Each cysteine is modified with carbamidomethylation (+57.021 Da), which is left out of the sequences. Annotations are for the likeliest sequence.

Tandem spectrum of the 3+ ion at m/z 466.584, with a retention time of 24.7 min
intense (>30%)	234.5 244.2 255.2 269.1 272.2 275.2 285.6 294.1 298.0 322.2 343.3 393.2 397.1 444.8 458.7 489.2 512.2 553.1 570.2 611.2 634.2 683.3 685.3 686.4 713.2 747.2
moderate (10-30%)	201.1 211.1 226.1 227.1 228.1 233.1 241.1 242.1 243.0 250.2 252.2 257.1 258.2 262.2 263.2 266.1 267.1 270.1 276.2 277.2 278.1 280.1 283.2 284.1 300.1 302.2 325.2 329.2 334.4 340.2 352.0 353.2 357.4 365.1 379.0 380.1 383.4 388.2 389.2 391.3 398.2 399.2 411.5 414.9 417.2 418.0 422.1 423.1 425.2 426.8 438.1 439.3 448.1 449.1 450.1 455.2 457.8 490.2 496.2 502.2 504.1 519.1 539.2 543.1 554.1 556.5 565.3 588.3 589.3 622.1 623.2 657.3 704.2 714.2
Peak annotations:
m/z 275.2: y2 +KK
m/z 388.2: y3 +I
m/z 489.2: y4 +T
m/z 588.3: y5 +V
m/z 685.3: y6 +P
m/z 343.3: y6^2
m/z 565.3: y10^2
m/z 634.2: y11^2 +H
m/z 269.1: b2 +MH
m/z 397.1: b3 +Q
m/z 496.2: b4 +V
m/z 553.1: b5 +G
m/z 713.2: b6 +C
m/z 455.2: b8^2 +PV
m/z 257.1: y2-H2O
m/z 398.2: b3 isotope
m/z 490.2: y4 isotope
m/z 554.1: b5 isotope
m/z 589.3: y5 isotope
m/z 686.4: y6 isotope
m/z 714.2: b6 isotope
Likeliest peptide: MHQVGCPVTIKK
Probability correct: 99%
Other candidates: n/a
Mods: only the fixed ones | Bonds covered: 10 of 11 | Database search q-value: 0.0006 | Species: Bacillus subtilis | Precursor neutral mass: 1396.730 Da | Residues whose order the peaks leave open: none

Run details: This sample is of Bacillus subtilis subsp. subtilis NCIB 3610 = ATCC 6051 = DSM 10 origin. Recorded for this sample: strain: NCIB 3610; material: pellicle biofilm cells; time: 28 h. Enzyme used for proteolysis: trypsin. Fragmentation was done with HCD. The fragment scans are low resolution (about ±0.5 m/z).